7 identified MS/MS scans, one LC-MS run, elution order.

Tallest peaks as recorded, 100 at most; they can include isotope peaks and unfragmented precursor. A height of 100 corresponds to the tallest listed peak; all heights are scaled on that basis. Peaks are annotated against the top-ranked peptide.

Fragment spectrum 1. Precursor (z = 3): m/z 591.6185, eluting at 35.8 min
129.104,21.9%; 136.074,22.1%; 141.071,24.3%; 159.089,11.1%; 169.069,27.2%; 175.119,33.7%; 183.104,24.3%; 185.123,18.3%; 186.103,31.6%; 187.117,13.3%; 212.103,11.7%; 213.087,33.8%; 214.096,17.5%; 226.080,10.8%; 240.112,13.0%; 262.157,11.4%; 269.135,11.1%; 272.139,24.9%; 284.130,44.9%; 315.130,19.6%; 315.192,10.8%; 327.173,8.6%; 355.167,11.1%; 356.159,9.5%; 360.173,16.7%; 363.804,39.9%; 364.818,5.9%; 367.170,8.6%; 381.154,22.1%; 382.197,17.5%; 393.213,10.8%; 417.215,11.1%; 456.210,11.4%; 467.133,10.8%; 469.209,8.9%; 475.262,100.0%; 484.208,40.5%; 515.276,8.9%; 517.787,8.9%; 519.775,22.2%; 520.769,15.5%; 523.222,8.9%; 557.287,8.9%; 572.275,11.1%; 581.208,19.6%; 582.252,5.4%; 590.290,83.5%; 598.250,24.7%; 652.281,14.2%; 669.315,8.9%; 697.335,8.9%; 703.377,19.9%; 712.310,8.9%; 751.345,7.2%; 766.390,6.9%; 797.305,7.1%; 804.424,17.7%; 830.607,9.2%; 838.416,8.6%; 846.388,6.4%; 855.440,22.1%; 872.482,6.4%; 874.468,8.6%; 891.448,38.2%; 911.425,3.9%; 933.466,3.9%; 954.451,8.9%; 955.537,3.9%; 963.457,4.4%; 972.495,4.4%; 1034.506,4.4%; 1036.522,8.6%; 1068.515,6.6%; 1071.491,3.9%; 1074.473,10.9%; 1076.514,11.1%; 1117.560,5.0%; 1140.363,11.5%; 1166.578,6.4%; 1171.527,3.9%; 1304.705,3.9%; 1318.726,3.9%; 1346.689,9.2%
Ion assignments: y1 +R at 175.119 | y4 +SVN at 475.262 | y6 +ID at 703.377 | y7 +T at 804.424 | y8 +S at 891.448 | b5 at 469.209 | y2-17 at 272.139 | y3-17(2+) at 186.103 | y5-18 at 572.275 | b6-17 at 523.222 | int(AEN) at 315.130 | int(PDAAE) at 484.208 | int(PDAAEN) at 598.250
Best hit: ANPDAAENVSTIDSVNR, good, 90%
Modifications: none
Protein's organism: Corynebacterium glutamicum
Precursor neutral mass: 1771.834 Da

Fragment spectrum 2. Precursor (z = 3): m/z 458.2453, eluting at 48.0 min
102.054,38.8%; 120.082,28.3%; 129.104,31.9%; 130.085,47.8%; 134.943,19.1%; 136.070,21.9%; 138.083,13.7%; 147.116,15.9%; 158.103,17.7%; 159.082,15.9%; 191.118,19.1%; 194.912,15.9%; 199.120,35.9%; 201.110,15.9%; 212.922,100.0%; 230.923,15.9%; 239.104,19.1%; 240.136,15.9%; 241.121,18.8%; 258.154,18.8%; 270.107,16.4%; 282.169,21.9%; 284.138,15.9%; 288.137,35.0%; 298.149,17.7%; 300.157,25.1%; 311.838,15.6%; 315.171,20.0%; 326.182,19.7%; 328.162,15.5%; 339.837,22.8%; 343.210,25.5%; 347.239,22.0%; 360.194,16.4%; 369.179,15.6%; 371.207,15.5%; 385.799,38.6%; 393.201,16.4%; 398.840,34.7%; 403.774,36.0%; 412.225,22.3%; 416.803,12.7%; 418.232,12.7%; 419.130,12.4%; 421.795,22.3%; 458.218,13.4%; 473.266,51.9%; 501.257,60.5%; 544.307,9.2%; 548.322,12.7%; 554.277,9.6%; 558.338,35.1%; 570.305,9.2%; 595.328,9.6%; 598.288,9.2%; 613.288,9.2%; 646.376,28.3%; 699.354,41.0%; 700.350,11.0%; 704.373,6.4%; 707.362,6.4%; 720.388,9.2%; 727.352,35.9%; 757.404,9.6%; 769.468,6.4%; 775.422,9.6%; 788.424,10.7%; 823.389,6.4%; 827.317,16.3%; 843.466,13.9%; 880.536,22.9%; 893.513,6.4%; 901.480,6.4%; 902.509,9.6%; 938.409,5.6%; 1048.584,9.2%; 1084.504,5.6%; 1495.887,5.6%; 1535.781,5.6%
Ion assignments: y6 at 646.376 | y7 +E at 775.422 | b2 +TR at 258.154 | b4 +GW at 501.257 | b6 +PE at 727.352 | y1-18 at 129.104 | y1-17 at 130.085 | y7-18 at 757.404 | b3-17 at 298.149 | a6 at 699.354 | imm(E) at 102.054
Best hit: TRGWPEVEASLK, good, 90%
Modifications: none
Protein's organism: Corynebacterium glutamicum
Precursor neutral mass: 1371.714 Da

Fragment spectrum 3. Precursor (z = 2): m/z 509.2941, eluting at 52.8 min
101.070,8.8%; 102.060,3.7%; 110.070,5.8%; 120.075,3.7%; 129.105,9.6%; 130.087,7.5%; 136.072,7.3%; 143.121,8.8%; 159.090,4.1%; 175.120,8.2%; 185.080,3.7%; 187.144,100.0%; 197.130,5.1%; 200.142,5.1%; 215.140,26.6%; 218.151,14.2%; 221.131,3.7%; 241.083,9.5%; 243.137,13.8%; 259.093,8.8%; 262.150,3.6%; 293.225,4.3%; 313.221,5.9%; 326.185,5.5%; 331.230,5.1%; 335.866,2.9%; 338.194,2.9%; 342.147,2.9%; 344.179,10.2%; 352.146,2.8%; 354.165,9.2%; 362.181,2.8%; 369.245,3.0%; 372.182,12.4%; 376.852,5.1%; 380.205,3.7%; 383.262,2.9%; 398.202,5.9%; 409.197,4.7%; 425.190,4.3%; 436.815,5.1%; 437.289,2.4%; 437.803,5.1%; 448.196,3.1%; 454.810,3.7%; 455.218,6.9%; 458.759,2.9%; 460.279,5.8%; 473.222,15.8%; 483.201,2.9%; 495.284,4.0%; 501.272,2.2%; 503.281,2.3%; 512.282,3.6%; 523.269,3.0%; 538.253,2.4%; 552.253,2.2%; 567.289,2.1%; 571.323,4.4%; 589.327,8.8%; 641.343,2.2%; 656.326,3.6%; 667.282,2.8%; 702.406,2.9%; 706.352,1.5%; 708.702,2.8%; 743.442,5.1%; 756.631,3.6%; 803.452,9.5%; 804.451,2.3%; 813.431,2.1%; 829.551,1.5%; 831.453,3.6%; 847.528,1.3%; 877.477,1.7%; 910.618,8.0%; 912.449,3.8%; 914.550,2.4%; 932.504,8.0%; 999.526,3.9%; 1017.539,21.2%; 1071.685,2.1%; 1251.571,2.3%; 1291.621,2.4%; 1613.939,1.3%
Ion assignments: y2 +AK at 218.151 | y4 +EI at 460.279 | y5 +E at 589.327 | y6 +I at 702.406 | y7 +T at 803.452 | b2 +TL at 215.140 | y1-17 at 130.087 | y2-18 at 200.142 | b2-18 at 197.130 | a2 at 187.144 | y7 iso1 at 804.451
Best hit: TLTIEEIAK, firm, 99%
Modifications: none
Protein's organism: Corynebacterium glutamicum
Precursor neutral mass: 1016.574 Da

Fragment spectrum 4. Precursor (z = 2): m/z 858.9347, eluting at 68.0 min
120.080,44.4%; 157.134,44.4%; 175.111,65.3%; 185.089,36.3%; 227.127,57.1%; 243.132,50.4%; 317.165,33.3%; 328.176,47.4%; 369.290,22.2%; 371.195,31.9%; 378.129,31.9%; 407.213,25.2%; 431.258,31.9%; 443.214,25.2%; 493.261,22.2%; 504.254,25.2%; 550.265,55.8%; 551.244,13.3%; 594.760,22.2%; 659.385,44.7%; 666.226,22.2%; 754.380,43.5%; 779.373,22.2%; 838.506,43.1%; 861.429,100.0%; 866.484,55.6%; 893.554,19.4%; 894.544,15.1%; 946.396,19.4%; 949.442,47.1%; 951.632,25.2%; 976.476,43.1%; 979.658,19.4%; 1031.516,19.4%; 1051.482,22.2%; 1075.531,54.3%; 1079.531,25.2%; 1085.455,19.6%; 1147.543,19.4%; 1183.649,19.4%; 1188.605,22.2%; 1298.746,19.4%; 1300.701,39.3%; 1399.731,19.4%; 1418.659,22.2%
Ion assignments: y5 at 659.385 | y7 +SD at 861.429 | y8 +D at 976.476 | y9 +V at 1075.531 | y10 +L at 1188.605 | a2 at 157.134
Best hit: ALNTELVDSDELIER, good, 90%
Modifications: none
Protein's organism: Corynebacterium glutamicum
Precursor neutral mass: 1715.855 Da

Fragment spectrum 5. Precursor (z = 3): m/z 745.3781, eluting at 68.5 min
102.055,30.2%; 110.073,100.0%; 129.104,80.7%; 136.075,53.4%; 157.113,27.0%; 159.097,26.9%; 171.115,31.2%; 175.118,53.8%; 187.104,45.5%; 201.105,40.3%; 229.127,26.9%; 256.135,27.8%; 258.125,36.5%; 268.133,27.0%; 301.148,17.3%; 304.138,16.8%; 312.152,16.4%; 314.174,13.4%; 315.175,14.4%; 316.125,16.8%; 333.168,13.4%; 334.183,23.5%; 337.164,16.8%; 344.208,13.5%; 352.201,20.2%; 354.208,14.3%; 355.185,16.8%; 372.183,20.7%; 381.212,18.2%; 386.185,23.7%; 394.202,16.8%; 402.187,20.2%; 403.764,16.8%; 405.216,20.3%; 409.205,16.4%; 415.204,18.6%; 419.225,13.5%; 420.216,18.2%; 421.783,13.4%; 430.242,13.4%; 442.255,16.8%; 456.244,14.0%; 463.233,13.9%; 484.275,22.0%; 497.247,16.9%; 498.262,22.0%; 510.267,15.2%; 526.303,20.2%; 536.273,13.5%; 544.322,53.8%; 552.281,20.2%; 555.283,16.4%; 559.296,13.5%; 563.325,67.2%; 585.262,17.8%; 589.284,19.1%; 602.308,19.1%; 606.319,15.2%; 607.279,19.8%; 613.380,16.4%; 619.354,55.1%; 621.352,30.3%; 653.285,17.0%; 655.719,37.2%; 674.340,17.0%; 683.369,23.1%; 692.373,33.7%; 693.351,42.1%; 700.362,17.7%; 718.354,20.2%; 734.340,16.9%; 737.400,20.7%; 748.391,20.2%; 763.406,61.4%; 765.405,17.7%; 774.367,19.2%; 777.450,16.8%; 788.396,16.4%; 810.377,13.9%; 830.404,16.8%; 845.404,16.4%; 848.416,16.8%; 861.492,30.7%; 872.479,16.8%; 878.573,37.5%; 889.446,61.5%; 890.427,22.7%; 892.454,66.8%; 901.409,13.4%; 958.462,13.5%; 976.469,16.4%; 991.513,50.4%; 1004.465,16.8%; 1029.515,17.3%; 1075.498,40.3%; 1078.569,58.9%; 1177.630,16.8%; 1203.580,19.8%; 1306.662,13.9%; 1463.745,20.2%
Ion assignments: y1 +R at 175.118 | y5 at 563.325 | y6 +E at 692.373 | y7 +A at 763.406 | y8 +E at 892.454 | y9 +V at 991.513 | y10 +S at 1078.569 | y11 +V at 1177.630 | y12 +E at 1306.662 | y13(2+) +E at 718.354 | y2-17 at 229.127 | imm(E) at 102.055
Best hit: VTGLNEKGEEVSVEAEGFLAR, firm, 99%
Modifications: none
Protein's organism: Corynebacterium glutamicum
Precursor neutral mass: 2233.112 Da

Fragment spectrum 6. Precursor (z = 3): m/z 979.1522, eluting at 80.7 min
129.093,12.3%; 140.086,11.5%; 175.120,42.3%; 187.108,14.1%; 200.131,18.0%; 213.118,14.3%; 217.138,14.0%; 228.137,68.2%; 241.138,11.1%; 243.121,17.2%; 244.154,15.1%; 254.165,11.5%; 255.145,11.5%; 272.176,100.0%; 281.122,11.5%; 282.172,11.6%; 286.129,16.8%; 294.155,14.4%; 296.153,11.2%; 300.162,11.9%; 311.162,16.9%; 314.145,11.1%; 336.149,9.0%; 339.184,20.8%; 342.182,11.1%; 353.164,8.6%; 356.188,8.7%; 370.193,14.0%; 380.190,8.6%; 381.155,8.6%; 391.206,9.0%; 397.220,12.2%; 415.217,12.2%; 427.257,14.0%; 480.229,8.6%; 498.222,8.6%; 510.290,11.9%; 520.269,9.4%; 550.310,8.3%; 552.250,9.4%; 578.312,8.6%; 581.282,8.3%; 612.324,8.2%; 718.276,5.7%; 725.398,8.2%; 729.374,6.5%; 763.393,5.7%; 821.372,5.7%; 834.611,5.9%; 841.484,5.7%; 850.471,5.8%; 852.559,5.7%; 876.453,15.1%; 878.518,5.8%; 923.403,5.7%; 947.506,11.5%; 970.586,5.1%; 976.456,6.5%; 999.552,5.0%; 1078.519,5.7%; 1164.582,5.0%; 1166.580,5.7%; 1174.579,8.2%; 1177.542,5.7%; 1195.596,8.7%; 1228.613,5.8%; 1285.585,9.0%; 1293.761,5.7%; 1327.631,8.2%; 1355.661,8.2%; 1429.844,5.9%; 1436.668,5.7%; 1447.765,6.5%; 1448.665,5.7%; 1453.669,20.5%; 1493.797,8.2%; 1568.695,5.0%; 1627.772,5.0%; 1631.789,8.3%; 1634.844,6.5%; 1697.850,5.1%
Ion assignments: y1 +R at 175.120 | y2 +P at 272.176 | y10 at 1228.613 | y11 +V at 1327.631 | y14 +NSV at 1627.772 | b2 +VQ at 228.137 | b3 +N at 342.182 | y2-18 at 254.165 | y2-17 at 255.145
Best hit: VQNIWVENLDPNSVVLHEAMPYDPR, good, 90%
Modifications: none
Protein's organism: Corynebacterium glutamicum
Precursor neutral mass: 2934.435 Da

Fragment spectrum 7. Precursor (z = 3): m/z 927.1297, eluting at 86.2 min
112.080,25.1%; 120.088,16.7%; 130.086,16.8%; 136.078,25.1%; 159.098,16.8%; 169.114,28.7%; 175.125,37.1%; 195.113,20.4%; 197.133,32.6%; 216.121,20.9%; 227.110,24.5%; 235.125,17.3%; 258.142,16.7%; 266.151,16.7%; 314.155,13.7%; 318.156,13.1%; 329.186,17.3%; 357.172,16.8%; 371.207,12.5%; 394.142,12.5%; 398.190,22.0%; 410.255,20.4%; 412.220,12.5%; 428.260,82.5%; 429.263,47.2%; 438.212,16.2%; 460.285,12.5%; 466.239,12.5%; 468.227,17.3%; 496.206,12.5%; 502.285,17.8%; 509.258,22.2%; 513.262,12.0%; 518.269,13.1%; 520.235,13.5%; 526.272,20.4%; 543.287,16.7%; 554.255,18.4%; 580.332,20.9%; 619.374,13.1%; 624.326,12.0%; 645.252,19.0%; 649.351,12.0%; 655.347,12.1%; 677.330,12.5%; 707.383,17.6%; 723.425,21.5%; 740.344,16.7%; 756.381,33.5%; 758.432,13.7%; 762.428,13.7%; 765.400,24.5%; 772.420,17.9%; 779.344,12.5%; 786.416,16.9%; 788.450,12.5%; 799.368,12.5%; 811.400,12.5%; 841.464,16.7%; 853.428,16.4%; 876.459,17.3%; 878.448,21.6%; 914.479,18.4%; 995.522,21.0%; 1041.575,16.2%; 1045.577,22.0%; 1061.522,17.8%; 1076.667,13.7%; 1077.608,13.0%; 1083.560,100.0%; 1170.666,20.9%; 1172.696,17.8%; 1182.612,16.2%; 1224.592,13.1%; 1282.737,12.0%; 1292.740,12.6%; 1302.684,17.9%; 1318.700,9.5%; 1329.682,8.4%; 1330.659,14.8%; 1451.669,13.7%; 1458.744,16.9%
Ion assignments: y4 at 428.260 | y5 +D at 543.287 | y9 at 1061.522 | y10 +Y at 1224.592 | y11(2+) +E at 677.330 | y13(2+) +FP at 799.368 | b7 at 756.381 | b10 +LVD at 1083.560 | b11 +V at 1182.612 | b12 +F at 1329.682 | y5-17 at 526.272 | y23-18(2+) at 1330.659 | imm(Y) at 136.078 | y4 iso1 at 429.263
Best hit: TRQNAQGLVDVFPEYFEELDPVGR, good, 90%
Modifications: none
Protein's organism: Corynebacterium glutamicum
Precursor neutral mass: 2778.367 Da

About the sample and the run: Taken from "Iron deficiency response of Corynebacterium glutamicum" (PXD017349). The sample derives from Corynebacterium glutamicum ATCC 13032. Sample details: strain: ATCC 13032; genotype: wild type; material: cells; medium: glucose minimal medium; time: late exponential phase; treatment: regular iron; dose: 36 µM iron. Enzyme used for proteolysis: trypsin. The instrument was TripleTOF 6600.